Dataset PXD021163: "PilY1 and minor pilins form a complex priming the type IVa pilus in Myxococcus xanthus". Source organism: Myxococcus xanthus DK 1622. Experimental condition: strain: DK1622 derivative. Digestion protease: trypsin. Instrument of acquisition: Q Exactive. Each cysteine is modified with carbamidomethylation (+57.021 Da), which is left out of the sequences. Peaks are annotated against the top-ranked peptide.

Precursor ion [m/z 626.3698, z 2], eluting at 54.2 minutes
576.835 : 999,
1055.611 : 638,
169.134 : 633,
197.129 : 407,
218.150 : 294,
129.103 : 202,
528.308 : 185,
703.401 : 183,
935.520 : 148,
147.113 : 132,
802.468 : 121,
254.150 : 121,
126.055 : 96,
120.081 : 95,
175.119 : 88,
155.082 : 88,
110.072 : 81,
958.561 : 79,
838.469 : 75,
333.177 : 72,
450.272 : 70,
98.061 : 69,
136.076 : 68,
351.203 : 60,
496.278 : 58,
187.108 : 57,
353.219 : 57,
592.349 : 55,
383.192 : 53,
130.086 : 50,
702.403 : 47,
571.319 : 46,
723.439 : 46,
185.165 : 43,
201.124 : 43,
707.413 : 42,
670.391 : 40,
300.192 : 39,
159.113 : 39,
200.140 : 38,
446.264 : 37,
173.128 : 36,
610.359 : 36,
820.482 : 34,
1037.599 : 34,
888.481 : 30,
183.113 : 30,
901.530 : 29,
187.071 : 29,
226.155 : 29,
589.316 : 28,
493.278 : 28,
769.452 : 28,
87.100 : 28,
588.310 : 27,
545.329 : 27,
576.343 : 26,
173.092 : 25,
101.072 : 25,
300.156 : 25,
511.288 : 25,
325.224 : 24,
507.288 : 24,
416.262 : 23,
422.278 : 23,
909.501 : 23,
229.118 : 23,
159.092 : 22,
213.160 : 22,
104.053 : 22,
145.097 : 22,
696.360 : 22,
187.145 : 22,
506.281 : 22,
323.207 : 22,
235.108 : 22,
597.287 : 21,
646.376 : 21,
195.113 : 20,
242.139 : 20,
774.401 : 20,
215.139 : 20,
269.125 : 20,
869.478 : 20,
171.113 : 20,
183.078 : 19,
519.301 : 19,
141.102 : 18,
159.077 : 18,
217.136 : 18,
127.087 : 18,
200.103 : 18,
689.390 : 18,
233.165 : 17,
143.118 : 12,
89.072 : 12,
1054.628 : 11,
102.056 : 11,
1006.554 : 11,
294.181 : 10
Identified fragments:
ion	m/z
y1 +K	147.11
y2 +A	218.15
y3 +N[+0.9840]	333.18
y4 +I	446.26
y5 +V	545.33
y6 +T	646.38
y7 +G	703.40
y8 +V	802.47
y9 +V	901.53
y10 +G	958.56
y11 +P	1055.61
y11^2+	528.31
y12^2+ +P	576.84
b2 +VP	197.13
b3 +P	294.18
b4 +G	351.20
b5 +V	450.27
b8 +VGT	707.41
y1-H2O	129.10
y1-NH3	130.09
y2-H2O	200.14
y2-NH3	201.12
y11-H2O	1037.60
y11-H2O^2+	519.30
a2	169.13
a4	323.21
a5	422.28
internal PG-CO	127.09
internal PG	155.08
internal GT	159.08
internal VI-CO	185.17
internal N[+0.9840]A	187.07
internal PP	195.11
internal VI	213.16
internal IN[+0.9840]	229.12
internal PGV	254.15
internal IN[+0.9840]A	300.16
internal PGVV	353.22
internal PGVVGT	511.29
Putative peptide: VPPGVVGTVIN[+0.9840]AK - almost certain, 99%
Mods: deamidation on N11
Calculated mass: 1250.7234 Da
Backbone bonds with an ion: 12 of 12
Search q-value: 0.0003
Taxon: Myxococcus xanthus
Order not shown by the fragments: none